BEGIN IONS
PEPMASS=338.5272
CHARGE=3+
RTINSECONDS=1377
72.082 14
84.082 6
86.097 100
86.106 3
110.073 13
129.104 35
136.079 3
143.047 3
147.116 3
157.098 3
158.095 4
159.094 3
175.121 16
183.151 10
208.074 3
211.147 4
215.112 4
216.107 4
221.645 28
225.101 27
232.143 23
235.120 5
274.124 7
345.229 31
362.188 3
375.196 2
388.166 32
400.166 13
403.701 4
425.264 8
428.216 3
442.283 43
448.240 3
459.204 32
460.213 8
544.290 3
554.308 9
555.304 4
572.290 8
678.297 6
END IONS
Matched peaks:
* 175.121 = y1
* 232.143 = y2
* 345.229 = y3
* 442.283 = y4
* 221.645 = y4^2+
* 225.101 = b2
* 388.166 = b3
* 459.204 = b4
* 572.290 = b5
* 158.095 = y1-17
* 183.151 = int LP-28
* 211.147 = int LP
* 86.097 = Imm-L/I
* 110.073 = Imm-H
* 136.079 = Imm-Y
Sequence: SHYALPLGR
How sure: very strong, 99%
Error: +14.1 ppm
Intensity explained: 70%
Backbone bonds with an ion: 7 of 8
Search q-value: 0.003
Protein match: Small ribosomal subunit protein eS8 (RPS8, P62241)
Organism: Homo sapiens
Measured neutral mass: 1012.560 Da
Specificity: one end was not made by the enzyme

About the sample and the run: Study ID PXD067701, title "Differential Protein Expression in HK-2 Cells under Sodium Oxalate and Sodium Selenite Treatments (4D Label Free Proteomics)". Derived from Homo sapiens. Sample details: strain: HK-2; material: cells. Peptides were generated by digestion with trypsin. Acquired on Q Exactive with HCD.